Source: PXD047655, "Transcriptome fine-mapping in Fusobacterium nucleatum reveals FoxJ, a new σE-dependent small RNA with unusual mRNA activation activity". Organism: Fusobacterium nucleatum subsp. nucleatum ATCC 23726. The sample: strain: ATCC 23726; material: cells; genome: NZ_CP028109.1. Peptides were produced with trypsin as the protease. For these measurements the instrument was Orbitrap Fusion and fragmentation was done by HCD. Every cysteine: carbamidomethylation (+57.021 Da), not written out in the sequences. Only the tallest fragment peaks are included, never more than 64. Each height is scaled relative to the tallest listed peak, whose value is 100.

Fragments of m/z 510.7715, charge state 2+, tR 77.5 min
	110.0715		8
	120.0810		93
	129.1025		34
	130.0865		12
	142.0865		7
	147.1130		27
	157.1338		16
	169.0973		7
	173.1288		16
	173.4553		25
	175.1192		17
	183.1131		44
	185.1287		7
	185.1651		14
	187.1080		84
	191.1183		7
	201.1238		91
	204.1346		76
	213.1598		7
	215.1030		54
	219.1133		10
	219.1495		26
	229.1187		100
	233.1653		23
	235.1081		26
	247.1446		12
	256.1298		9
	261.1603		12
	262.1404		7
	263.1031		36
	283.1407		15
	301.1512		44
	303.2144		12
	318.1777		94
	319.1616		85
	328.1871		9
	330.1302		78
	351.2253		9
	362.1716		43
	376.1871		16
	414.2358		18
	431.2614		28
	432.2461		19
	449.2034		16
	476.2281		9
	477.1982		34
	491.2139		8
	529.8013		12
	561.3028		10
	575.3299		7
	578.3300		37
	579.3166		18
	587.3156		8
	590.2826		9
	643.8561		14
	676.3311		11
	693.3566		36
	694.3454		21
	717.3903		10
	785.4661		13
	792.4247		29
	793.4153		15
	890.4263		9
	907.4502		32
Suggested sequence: IDVDFINGK, 99%
Modifications: none
Theoretical neutral mass: 1019.5288 Da
Cleavages seen: 8 of 8
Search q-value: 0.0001
Fragment assignments:
	110.0715		8 unassigned
	120.0810		93 immonium F
	129.1025		34 y1-H2O
	130.0865		12 y1-NH3
	142.0865		7 unassigned
	147.1130		27 y1
	157.1338		16 unassigned
	169.0973		7 unassigned
	173.1288		16 unassigned
	173.4553		25 unassigned
	175.1192		17 unassigned
	183.1131		44 unassigned
	185.1287		7 unassigned
	185.1651		14 unassigned
	187.1080		84 y2-NH3
	191.1183		7 unassigned
	201.1238		91 a2
	204.1346		76 y2
	213.1598		7 unassigned
	215.1030		54 DV internal
	219.1133		10 unassigned
	219.1495		26 unassigned
	229.1187		100 b2
	233.1653		23 FI-CO internal
	235.1081		26 DF-CO internal
	247.1446		12 unassigned
	256.1298		9 unassigned
	261.1603		12 FI internal
	262.1404		7 unassigned
	263.1031		36 DF internal
	283.1407		15 unassigned
	301.1512		44 y3-NH3
	303.2144		12 unassigned
	318.1777		94 y3
	319.1616		85 unassigned
	328.1871		9 b3
	330.1302		78 DVD internal
	351.2253		9 unassigned
	362.1716		43 VDF internal
	376.1871		16 DFI internal
	414.2358		18 y4-NH3
	431.2614		28 y4
	432.2461		19 unassigned
	449.2034		16 unassigned
	476.2281		9 unassigned
	477.1982		34 DVDF internal
	491.2139		8 unassigned
	529.8013		12 unassigned
	561.3028		10 y5-NH3
	575.3299		7 unassigned
	578.3300		37 y5
	579.3166		18 unassigned
	587.3156		8 unassigned
	590.2826		9 b5
	643.8561		14 unassigned
	676.3311		11 y6-NH3
	693.3566		36 y6
	694.3454		21 unassigned
	717.3903		10 unassigned
	785.4661		13 unassigned
	792.4247		29 y7
	793.4153		15 unassigned
	890.4263		9 y8-NH3
	907.4502		32 y8